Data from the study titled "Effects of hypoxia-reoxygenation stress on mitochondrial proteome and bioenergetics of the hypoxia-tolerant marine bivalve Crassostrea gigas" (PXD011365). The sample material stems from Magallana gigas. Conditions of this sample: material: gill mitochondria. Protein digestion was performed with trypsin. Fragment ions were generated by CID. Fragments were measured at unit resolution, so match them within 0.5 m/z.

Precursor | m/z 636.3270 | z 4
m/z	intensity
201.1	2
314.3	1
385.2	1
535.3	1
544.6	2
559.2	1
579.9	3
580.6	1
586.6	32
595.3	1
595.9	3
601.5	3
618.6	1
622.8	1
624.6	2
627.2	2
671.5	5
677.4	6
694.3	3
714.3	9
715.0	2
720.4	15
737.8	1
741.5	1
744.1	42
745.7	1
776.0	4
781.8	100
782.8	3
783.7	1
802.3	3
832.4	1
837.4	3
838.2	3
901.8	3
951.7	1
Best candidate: SILAEQVQASEEVAAEAEEARRR (90%)
Calculated monoisotopic mass: 2541.2783 Da; Error: +0.2 ppm; Matched intensity: 71%; Bond coverage: 9 of 22; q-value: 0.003; From protein: Myosin heavy chain, non-muscle (CGI_10008717, K1QXX7); Residues: 654-676; Measured neutral mass: 2541.279 Da; Residues the ladder does not order: S1-I2, E5-V7, S10-E11, E12-V13, A15-R23
Annotated peaks: 201.1 (b_2) | 544.6 (y_9^2) | 579.9 (y_10^2) | 601.5 (y_16^3) | 694.3 (y_12^2) | 714.3 (y_19-18^3) | 720.4 (y_19^3) | 744.1 (y_20^3) | 781.8 (y_21^3) | 802.3 (y_14^2) | 837.4 (y_15^2) | 901.8 (y_16^2)